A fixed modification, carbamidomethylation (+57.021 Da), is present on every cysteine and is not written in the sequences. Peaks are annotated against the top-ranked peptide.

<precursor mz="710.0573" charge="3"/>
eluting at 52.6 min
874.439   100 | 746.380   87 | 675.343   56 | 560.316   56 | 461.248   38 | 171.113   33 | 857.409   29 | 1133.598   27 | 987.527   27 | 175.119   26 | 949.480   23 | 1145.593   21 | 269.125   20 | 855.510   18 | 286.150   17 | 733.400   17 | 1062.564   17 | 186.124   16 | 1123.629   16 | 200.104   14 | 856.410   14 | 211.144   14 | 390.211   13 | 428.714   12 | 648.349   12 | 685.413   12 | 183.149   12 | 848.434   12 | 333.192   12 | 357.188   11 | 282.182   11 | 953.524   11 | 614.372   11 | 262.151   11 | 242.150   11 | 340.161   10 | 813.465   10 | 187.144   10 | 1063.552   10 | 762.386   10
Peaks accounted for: 171.113 = b2 | 175.119 = y1 | 183.149 = int(PL-CO) | 186.124 = int(GK) | 200.104 = int(AQ) | 211.144 = int(PL) | 242.150 = int(IQ) | 262.151 = y2 | 282.182 = int(PLA) | 333.192 = int(FGK) | 390.211 = y3 | 428.714 = y8-H2O^2 | 461.248 = y4 | 560.316 = y5 | 675.343 = y6 | 746.380 = y7 | 855.510 = b9 | 857.409 = y8-NH3 | 874.439 = y8 | 987.527 = y9 | 1123.629 = b12-H2O | 1145.593 = y11
Match: VAFGKPLAAQGTIQADVAQSR
Certainty: confident
Not ruled out: none close
PTMs: none | Monoisotopic mass: 2127.1437 Da | Bond coverage: 12 of 20 | Source protein: Acyl-CoA dehydrogenase (DPMN_187919, A0A9D4DPW6) | Precursor neutral mass: 2127.150 Da | Stretches of unproven order: V1-A2, F3-A9, G11-T12

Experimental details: The origin of the sample is Dreissena polymorpha. Digested with trypsin. Instrument: Q Exactive.